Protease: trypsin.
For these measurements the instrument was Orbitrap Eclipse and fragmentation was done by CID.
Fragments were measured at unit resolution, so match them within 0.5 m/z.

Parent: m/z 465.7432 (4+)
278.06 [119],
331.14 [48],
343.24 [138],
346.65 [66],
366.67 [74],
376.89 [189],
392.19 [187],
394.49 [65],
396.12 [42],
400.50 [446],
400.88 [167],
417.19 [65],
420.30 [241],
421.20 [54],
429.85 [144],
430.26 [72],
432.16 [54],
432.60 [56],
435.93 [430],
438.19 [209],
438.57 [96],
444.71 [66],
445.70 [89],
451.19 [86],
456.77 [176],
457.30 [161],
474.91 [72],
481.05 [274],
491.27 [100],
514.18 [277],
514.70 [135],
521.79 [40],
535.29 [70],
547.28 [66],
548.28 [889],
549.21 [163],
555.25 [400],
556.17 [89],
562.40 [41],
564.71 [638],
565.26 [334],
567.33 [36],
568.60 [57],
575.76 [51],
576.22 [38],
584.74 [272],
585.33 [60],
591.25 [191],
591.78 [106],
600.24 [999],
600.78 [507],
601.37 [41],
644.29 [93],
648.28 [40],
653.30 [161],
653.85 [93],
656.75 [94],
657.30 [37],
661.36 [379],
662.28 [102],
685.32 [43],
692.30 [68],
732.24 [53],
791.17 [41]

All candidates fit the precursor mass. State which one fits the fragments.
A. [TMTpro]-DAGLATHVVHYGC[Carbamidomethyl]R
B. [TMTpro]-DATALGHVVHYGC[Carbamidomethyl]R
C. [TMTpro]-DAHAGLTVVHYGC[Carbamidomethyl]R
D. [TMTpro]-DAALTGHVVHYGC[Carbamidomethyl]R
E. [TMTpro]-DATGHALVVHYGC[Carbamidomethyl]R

Answer: A

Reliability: very high
Peak assignments:
mz,ion
392.19,y3
400.50,y10(3+)
420.30,b1
421.20,b1 13C
435.93,b10(3+)
438.57,y11(3+)
445.70,y7(2+)
491.27,b2
514.18,y8(2+)
535.29,b8(2+)
548.28,b3
549.21,b3 13C
555.25,y4
556.17,y4 13C
564.71,y9(2+)
600.24,y10(2+)
653.30,b10(2+)
656.75,y11(2+)
661.36,b4
662.28,b4 13C
685.32,y12(2+)
692.30,y5